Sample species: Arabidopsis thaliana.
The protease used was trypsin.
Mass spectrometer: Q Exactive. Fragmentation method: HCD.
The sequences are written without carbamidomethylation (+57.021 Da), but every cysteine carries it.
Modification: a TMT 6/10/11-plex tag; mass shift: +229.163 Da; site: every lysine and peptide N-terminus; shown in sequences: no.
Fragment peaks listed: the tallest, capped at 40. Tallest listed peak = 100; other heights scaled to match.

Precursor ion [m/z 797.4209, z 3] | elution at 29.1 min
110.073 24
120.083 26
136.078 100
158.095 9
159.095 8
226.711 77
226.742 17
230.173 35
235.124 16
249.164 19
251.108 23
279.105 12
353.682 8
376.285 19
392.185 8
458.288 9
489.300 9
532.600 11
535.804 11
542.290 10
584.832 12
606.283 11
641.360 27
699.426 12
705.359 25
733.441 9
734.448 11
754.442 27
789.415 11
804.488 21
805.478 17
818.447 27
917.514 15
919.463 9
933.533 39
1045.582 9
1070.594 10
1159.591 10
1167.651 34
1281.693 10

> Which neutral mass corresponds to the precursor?
That works out to 2389.241 Da: (m/z − 1.00728) × 3.

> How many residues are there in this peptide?
Peptide length = 18 residues.

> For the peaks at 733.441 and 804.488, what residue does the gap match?
The two peaks differ by 71.047; this matches alanine (A), residue mass 71.037.

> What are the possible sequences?
DM[Oxidation]NVLYQNPHEAQLLFGR
Reliability: very high, 99%

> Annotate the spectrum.
136.078,Imm-Y
933.533,y8
230.173,whole tag
1167.651,y10
754.442,b5-CH4SO
641.360,y11++
818.447,b5
120.083,Imm-F
705.359,b4
110.073,Imm-H
804.488,y7
235.124,PH internal
917.514,b6-CH4SO
535.804,y9++
606.283,b3
1281.693,y11
1070.594,y9
542.290,b3-CH4SO
158.095,y1-NH3
1045.582,b7-CH4SO
733.441,y6

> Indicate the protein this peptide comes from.
DEAD-box ATP-dependent RNA helicase 21 (RH21, P93008), residues 199 to 216 (other genes whose proteins hold it: 1).

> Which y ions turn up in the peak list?
y6, y7, y8, y9, y10 and y11.

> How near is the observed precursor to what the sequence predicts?
Using the theoretical m/z of 797.4090, one obtains an error of +14.9 ppm.